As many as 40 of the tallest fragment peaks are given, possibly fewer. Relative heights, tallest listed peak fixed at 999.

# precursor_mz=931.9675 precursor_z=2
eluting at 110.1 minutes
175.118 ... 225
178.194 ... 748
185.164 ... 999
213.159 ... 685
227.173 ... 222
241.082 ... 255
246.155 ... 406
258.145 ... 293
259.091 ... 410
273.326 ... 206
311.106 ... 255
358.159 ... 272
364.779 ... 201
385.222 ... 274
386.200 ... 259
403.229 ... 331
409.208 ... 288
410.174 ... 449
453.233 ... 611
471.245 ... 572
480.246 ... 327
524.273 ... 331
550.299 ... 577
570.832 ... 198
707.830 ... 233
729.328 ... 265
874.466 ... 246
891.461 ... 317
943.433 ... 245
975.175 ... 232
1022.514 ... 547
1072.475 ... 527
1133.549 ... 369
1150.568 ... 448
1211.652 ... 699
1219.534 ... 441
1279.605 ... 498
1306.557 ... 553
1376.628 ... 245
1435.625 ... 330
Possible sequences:
1. LVEEIEQMNNLFQQK - 99%
Modified residues: none
Matched intensity: 50%
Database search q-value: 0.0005
Source protein: Apoptosis-stimulating of p53 protein 2 (TP53BP2, Q13625)
Location: 210-224
Observed mass: 1861.920 Da
Residues the ladder does not order: L1-V2, N9-L11, Q13-K15
Ion assignments: 185.164 is a2 | 213.159 is b2 | 241.082 is internal EE-H2O | 258.145 is y2-NH3 | 259.091 is internal EE | 358.159 is internal VEE | 385.222 is y3-H2O | 386.200 is y3-NH3 | 403.229 is y3 | 453.233 is b4-H2O | 471.245 is b4 | 550.299 is y4 | 891.461 is y7 | 1022.514 is y8 | 1133.549 is y9-NH3 | 1150.568 is y9 | 1279.605 is y10

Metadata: Sampled organism(s): Homo sapiens. The sample: material: retinal pigment epithelium, organelle-enriched fraction; clinical group: early AMD (Minnesota Grading System stage 2). Peptides were generated by digestion with trypsin. Acquisition instrument: Orbitrap Fusion Lumos.